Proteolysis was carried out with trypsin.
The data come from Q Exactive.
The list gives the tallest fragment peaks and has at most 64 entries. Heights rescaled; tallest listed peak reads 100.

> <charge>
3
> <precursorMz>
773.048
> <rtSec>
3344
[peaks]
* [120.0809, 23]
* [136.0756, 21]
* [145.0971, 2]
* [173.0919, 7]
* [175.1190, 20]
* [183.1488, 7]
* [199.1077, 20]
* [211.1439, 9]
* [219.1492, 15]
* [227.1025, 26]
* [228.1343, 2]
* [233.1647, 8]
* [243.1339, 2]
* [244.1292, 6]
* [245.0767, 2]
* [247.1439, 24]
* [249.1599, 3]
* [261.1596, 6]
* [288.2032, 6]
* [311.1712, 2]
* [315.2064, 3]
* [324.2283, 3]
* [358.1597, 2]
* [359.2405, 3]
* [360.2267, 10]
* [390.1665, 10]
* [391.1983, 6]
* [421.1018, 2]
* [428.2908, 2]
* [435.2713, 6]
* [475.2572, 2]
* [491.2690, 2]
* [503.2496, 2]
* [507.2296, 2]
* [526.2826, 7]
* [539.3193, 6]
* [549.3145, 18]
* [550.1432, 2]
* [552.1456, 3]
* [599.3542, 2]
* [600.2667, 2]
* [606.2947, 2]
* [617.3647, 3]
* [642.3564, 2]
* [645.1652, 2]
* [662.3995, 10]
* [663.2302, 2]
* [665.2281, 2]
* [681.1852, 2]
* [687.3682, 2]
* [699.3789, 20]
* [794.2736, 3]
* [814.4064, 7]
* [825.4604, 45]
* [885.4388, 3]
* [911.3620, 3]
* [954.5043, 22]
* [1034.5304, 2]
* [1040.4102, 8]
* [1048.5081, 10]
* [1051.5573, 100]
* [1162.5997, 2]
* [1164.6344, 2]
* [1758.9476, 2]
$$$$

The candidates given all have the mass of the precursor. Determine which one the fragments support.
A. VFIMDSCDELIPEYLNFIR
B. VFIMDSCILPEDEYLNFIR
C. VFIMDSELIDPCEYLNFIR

A, which is VFIMDSCDELIPEYLNFIR. Compare the matched b and y ions: 16 for A, 11 for B and 11 for C.

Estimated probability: 99%
Peak labels: y1+ 175.1190; y2+ 288.2032; y3+ 435.2713; y4+ 549.3145; y5+ 662.3995; y6+ 825.4604; y7+ 954.5043; y8+ 1051.5573; y8++ 526.2826; y9+ 1164.6344; b2+ 247.1439; b3+ 360.2267; b4+ 491.2690; b5+ 606.2947; b8+ 911.3620; b9+ 1040.4102; y8-NH3+ 1034.5304; a2+ 219.1492; internal IP-CO 183.1488; internal PE-CO 199.1077; internal IP 211.1439; internal PE 227.1025; internal LN 228.1343; internal FI-CO 233.1647; internal EL 243.1339; internal DE 245.0767; internal FI 261.1596; internal LIP 324.2283; internal DEL 358.1597; internal PEY 390.1665; internal YLN 391.1983; internal DSCD 421.1018; internal IPEY 503.2496; internal FIMD 507.2296; imm F 120.0809; imm Y 136.0756